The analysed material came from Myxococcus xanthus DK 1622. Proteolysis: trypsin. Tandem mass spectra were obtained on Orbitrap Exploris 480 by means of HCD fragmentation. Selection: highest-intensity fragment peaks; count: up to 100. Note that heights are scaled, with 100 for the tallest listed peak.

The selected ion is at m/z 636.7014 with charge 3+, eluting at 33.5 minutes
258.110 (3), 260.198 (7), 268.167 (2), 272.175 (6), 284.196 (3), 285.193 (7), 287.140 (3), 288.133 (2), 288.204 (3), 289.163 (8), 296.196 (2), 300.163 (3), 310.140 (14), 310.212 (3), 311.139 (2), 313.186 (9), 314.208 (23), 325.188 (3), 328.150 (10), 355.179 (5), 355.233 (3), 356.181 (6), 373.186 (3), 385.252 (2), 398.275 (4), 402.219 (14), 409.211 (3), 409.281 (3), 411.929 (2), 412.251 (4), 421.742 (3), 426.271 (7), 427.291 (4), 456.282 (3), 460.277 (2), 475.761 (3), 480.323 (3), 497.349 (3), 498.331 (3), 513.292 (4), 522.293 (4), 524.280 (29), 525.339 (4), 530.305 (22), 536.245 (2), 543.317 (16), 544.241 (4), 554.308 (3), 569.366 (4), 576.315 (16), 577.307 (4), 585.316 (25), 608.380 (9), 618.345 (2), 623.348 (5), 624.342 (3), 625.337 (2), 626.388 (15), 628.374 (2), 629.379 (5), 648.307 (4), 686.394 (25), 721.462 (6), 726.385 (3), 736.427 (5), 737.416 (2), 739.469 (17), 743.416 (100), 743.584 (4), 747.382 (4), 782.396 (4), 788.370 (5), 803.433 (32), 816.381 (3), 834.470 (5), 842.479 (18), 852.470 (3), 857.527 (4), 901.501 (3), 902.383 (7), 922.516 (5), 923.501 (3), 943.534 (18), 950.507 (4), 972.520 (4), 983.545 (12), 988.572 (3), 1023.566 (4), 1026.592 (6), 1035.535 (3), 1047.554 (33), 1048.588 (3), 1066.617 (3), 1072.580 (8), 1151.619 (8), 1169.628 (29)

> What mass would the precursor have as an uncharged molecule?
The m/z less the proton mass (1.00728), all multiplied by 3, is 1907.082 Da.

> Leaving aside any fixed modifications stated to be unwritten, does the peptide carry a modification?
No, nothing to report.

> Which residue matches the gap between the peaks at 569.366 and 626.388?
Difference 57.022, in line with glycine (G) (residue mass 57.021).

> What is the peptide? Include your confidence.
TLVLAAGLPETVGGVQLNR (0.99)

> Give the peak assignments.
268.167 (internal GLP), 284.196 (internal VLA), 289.163 (y2), 296.196 (b3-18), 310.140 (internal PET-18), 313.186 (internal LAAG), 314.208 (b3), 328.150 (internal PET), 355.233 (internal VLAA), 409.281 (b4-18), 421.742 (y8^2+), 427.291 (b4), 480.323 (b5-18), 498.331 (b5), 530.305 (y4), 569.366 (b6), 576.315 (y11-18^2+), 585.316 (y11^2+), 608.380 (b7-18), 626.388 (b7), 629.379 (y5), 686.394 (y6), 721.462 (b8-18), 726.385 (y7-17), 739.469 (b8), 743.416 (y7), 842.479 (y8), 943.534 (y9), 1066.617 (b11), 1072.580 (y10), 1151.619 (y11-18), 1169.628 (y11)

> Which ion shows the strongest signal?
m/z 743.416 corresponds to y7, i.e. the last 7 residues (GGVQLNR), charge 1+.

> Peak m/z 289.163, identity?
The peak at m/z 289.163 is the ion y2, which here means the last 2 residues (NR), charge 1+.